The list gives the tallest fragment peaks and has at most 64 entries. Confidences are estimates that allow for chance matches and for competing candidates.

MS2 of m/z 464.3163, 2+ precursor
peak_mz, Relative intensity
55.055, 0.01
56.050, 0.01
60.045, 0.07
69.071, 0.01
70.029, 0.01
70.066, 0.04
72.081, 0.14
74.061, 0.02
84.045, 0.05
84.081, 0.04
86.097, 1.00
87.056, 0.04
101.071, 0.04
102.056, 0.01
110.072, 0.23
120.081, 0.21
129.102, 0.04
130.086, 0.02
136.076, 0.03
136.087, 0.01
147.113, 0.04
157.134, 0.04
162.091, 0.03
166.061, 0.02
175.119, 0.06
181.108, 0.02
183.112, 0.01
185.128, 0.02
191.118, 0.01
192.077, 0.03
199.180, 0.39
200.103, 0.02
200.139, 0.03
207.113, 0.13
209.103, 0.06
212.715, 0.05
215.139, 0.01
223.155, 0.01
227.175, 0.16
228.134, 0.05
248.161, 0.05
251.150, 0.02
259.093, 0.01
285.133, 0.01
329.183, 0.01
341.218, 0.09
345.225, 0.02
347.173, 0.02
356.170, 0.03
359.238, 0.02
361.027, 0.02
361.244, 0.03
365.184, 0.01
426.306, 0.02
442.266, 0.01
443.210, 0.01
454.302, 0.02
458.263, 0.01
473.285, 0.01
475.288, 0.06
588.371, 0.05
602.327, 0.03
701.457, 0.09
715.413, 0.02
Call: LLLLNLTK
Confidence: 0.99
Mods: none
Elemental formula: C44H82N10O11
Error: +1.7 ppm
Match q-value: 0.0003
Neutral mass: 926.618 Da
Stretches of unproven order: none
Explained peaks: 74.06 (imm T); 84.08 (imm K-NH3); 86.10 (imm L/I); 87.06 (imm N); 129.10 (y1-H2O); 130.09 (y1-NH3); 147.11 (y1); 199.18 (a2); 200.14 (internal LN-CO); 215.14 (internal LT); 227.18 (b2); 228.13 (internal LN); 248.16 (y2); 329.18 (internal NLT); 341.22 (internal LLN); 361.24 (y3); 442.27 (internal LNLT); 454.30 (internal LLLN); 458.26 (y4-NH3); 475.29 (y4); 588.37 (y5); 701.46 (y6)

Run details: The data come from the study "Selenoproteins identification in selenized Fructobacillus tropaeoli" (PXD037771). The analysed material came from Fructobacillus tropaeoli. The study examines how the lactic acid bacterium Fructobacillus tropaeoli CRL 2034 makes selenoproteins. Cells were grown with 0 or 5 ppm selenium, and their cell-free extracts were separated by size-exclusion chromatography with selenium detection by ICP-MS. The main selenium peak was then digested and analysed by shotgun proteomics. Sample details: strain: CRL 2034; material: cell-free extract; medium: MRSf; time: 24 h growth; extract: size-exclusion chromatography selenium peak fraction, trypsin digest. Proteins were digested with trypsin. Fragmentation: HCD; instrument: Q Exactive HF.